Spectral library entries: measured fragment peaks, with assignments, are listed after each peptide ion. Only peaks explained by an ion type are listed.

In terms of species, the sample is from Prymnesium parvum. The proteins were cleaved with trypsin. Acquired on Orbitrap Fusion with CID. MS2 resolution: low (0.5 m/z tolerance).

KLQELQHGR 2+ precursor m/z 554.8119
242.1   0.16 <b2>
434.1   0.27 <y7++>
439.2   0.74 <b7++>
490.8   0.52 <y8++>
497.3   0.37 <y4>
545.6   1.00 <precursor-H2O++>
610.4   0.24 <y5>
723.3   0.11 <b6-NH3>
739.5   0.54 <y6>
867.4   0.54 <y7>
877.4   0.21 <b7>
980.4   0.26 <y8>
Match confidence: 0.99

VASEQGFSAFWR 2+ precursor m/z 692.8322
258.1   0.04 <b3>
361.2   0.34 <y2>
369.2   0.12 <b4-H2O>
387.2   0.09 <b4>
487.3   0.05 <a5>
497.2   0.08 <b5-H2O>
499.7   0.07 <y8++>
508.3   0.41 <y3>
515.2   0.20 <b5>
554.2   0.08 <b6-H2O>
572.3   0.07 <b6>
579.3   0.25 <y4>
607.8   0.33 <y10++>
643.3   0.10 <y11++>
666.3   0.59 <y5>
683.9   0.64 <precursor-H2O++>
701.3   0.07 <b7-H2O>
719.3   0.14 <b7>
788.3   0.05 <b8-H2O>
806.4   0.07 <b8>
813.5   0.29 <y6>
859.5   0.09 <b9-H2O>
870.5   1.00 <y7>
877.5   0.14 <b9>
998.6   0.53 <y8>
1006.5   0.07 <b10-H2O>
1024.5   0.15 <b10>
1127.5   0.11 <y9>
1210.5   0.09 <b11>
1214.6   0.26 <y10>
Match confidence: 0.99